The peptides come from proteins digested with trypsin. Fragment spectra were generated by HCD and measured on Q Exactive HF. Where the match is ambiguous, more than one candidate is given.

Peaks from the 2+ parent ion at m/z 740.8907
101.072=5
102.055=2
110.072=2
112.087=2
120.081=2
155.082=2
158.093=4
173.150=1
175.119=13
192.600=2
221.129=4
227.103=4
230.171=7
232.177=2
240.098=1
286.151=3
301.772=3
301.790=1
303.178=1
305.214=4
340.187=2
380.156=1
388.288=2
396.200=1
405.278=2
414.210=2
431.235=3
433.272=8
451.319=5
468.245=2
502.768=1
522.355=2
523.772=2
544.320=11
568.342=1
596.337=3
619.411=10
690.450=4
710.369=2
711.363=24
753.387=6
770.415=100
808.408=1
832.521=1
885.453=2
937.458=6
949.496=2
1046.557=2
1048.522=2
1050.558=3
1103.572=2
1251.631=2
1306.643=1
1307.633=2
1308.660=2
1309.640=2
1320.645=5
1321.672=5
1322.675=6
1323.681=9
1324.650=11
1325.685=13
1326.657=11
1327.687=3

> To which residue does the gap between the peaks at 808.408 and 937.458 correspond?
Between the peaks lies a gap of 129.050, matching glutamate (E), for which the residue mass is 129.043.

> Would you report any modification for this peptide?
Yes. Modification entry: a TMTpro tag on the N-terminus.

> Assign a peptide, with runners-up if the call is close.
[TMTpro]-QYDPELQQR
Match confidence: confident

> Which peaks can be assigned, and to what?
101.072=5 [Imm-Q]
102.055=2 [Imm-E]
110.072=2 [?]
112.087=2 [Imm-R-NH3]
120.081=2 [?]
155.082=2 [?]
158.093=4 [y1-NH3]
173.150=1 [?]
175.119=13 [y1]
192.600=2 [?]
221.129=4 [?]
227.103=4 [internal PE]
230.171=7 [?]
232.177=2 [?]
240.098=1 [?]
286.151=3 [y2-NH3]
301.772=3 [?]
301.790=1 [?]
303.178=1 [y2]
305.214=4 [cleaved tag]
340.187=2 [internal PEL]
380.156=1 [?]
388.288=2 [?]
396.200=1 [?]
405.278=2 [a1]
414.210=2 [y3-NH3]
431.235=3 [y3]
433.272=8 [b1]
451.319=5 [?]
468.245=2 [internal PELQ]
502.768=1 [?]
522.355=2 [?]
523.772=2 [?]
544.320=11 [y4]
568.342=1 [a2]
596.337=3 [b2]
619.411=10 [?]
690.450=4 [?]
710.369=2 [?]
711.363=24 [b3]
753.387=6 [y6-NH3]
770.415=100 [y6]
808.408=1 [b4]
832.521=1 [?]
885.453=2 [y7]
937.458=6 [b5]
949.496=2 [?]
1046.557=2 [?]
1048.522=2 [?]
1050.558=3 [?]
1103.572=2 [?]
1251.631=2 [?]
1306.643=1 [?]
1307.633=2 [?]
1308.660=2 [?]
1309.640=2 [?]
1320.645=5 [?]
1321.672=5 [?]
1322.675=6 [?]
1323.681=9 [?]
1324.650=11 [?]
1325.685=13 [?]
1326.657=11 [?]
1327.687=3 [?]